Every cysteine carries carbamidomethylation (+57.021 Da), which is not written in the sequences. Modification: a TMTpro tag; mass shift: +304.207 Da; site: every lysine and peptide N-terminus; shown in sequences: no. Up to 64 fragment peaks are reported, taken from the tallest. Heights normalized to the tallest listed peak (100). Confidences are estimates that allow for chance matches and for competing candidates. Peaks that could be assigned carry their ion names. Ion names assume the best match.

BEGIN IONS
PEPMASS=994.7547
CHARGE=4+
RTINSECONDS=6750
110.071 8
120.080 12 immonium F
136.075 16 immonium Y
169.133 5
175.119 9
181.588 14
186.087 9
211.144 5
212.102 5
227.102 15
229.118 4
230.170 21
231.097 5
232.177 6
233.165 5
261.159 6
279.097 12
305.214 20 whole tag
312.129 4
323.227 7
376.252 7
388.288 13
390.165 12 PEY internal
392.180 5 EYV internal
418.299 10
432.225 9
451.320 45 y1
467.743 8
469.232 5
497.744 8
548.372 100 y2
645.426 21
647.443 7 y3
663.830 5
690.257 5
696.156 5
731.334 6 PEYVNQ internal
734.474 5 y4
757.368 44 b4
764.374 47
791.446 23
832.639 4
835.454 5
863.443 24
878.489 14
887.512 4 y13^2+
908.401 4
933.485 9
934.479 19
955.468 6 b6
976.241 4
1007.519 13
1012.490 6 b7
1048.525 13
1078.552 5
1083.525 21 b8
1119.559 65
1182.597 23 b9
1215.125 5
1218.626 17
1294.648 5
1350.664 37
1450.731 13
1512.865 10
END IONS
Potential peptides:
* YSSDPTGAVTEDNIDDAFLPVPEYVNQSVPK (0.90)
Modified residues: only the fixed ones
Formula: C165[13C]14H273N37[15N]4O60
Mass error: -0.6 ppm
Intensity explained: 37%
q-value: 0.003
Organism: Mus musculus

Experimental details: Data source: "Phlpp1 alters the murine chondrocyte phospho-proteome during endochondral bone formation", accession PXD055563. Species sampled: Mus musculus. Sample conditions: material: chondrocytes; extract: total protein (unenriched); fraction: 07. The protein sample was treated with trypsin for digestion. The data come from Orbitrap Fusion Lumos.